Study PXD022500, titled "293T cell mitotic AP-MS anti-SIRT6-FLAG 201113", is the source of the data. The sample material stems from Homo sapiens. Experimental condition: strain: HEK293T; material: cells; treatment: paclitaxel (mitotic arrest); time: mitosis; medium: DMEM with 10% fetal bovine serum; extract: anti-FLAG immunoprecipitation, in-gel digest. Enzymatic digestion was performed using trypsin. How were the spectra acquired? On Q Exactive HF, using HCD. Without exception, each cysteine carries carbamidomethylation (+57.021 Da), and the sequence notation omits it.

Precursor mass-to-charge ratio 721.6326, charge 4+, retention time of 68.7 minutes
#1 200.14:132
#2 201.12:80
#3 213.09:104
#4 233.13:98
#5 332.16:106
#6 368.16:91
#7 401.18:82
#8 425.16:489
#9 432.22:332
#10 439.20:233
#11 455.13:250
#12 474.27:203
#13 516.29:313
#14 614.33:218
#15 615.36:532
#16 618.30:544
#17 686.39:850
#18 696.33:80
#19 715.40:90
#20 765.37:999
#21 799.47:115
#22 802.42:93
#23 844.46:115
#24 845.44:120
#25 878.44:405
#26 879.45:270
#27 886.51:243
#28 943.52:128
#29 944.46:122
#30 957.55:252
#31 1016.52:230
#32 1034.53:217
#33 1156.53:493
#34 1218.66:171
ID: NIAPHTVVDSIM[+15.9949]TALSPYASLAVNNIR
Confidence: 90%
Molecular formula: C126H207N35O40S; Calculated mass: 2882.4960 Da; Intensity explained: 35%; Bond coverage: 7 of 26; Protein match: RNA-binding protein 5 (RBM5, P52756); Organism: Homo sapiens
Assigned peaks:
- 200.14: a_2
- 332.16: internal-PYA
- 516.29: y_4
- 615.36: y_5
- 686.39: y_6
- 715.40: b_7-18
- 799.47: y_7
- 886.51: y_8
- 957.55: y_9
- 1016.52: b_10-18
- 1034.53: b_10